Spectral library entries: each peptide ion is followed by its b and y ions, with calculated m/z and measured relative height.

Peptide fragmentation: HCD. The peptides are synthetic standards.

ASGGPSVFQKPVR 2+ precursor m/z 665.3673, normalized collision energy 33
{774.462, 999} "y6", {371.240, 563} "y3", {529.311, 552} "y9++", {586.333, 411} "y11++", {557.822, 319} "y10++"
{629.849, 299} "y12++", {627.394, 283} "y5", {499.335, 272} "y4", {1057.615, 269} "y9", {873.531, 218} "y7"
{175.119, 184} "y1", {960.562, 180} "y8", {273.119, 106} "b4", {1171.658, 79} "y11", {159.076, 74} "b2"
{437.269, 63} "y7++", {480.785, 47} "y8++", {1114.637, 46} "y10", {556.273, 41} "b7", {387.735, 27} "y6++"
{274.187, 27} "y2", {457.204, 26} "b6", {216.098, 22} "b3", {831.400, 21} "b9", {370.172, 19} "b5"
{1155.616, 15} "b12", {959.495, 14} "b10"

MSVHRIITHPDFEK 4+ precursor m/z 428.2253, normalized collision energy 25
{526.951, 999} "y13+++", {318.155, 294} "y5++", {497.940, 217} "y12+++", {635.304, 165} "y5", {147.113, 109} "y1"
{464.918, 107} "y11+++", {696.873, 73} "y11++", {423.224, 46} "y3", {538.251, 43} "y4", {538.295, 36} "b9++"
{717.869, 34} "b12++", {219.080, 28} "b2", {419.231, 23} "y10+++", {386.685, 22} "y6++", {359.199, 19} "b9+++"
{644.335, 16} "b11++", {469.766, 15} "b8++", {938.524, 14} "b8", {550.293, 13} "y9++", {521.929, 12} "b13+++"
{478.915, 11} "b12+++", {429.892, 11} "b11+++", {873.410, 10} "y7", {437.209, 10} "y7++", {772.362, 8} "y6"
{276.155, 8} "y2", {493.751, 5} "y8++", {837.476, 5} "b7", {306.158, 5} "b5++", {628.343, 5} "y10++"

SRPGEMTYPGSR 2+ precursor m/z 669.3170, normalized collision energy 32
{1094.494, 999} "y10", {175.119, 543} "y1", {547.750, 513} "y10++", {244.140, 471} "b2", {922.409, 290} "b8"
{811.377, 264} "y7", {416.225, 116} "y4", {759.345, 97} "b7", {579.289, 95} "y5", {527.257, 79} "b5"